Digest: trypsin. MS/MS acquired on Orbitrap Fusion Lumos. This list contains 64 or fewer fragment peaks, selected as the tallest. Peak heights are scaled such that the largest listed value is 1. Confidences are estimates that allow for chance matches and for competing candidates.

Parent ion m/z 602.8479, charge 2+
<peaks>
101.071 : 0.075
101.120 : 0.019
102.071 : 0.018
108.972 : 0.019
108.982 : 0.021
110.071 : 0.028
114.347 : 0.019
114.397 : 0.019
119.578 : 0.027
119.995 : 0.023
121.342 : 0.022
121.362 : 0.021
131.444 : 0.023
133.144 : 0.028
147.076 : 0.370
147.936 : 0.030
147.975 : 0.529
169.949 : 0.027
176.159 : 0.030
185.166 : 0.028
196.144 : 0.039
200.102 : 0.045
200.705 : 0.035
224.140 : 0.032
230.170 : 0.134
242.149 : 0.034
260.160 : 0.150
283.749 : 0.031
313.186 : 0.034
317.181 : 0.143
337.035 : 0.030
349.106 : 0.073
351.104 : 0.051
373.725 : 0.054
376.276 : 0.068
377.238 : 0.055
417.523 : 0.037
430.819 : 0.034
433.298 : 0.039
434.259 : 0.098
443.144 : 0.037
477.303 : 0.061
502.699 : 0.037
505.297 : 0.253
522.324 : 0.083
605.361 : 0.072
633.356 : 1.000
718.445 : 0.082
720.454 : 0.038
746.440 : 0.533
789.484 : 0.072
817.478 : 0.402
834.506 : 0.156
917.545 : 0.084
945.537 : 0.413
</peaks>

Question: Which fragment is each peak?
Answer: y1 147.076, y2 260.160, b1 377.238, b2 434.259, b3 505.297, b4 633.356, b5 746.440, b6 817.478, b7 945.537, y2-H2O 242.149, a3 477.303, a4 605.361, a5 718.445, a6 789.484, a7 917.545, AQ internal 200.102, AQL internal 313.186, imm Q 101.071, cleaved tag 230.170

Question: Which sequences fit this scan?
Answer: [TMT6plex]-FGAQLAQIQ
ID confidence: 0.99

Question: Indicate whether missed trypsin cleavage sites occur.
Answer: Count: 0.

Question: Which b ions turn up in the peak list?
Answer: b1, b2, b3, b4, b5, b6 and b7.

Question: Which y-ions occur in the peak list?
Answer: y1 and y2.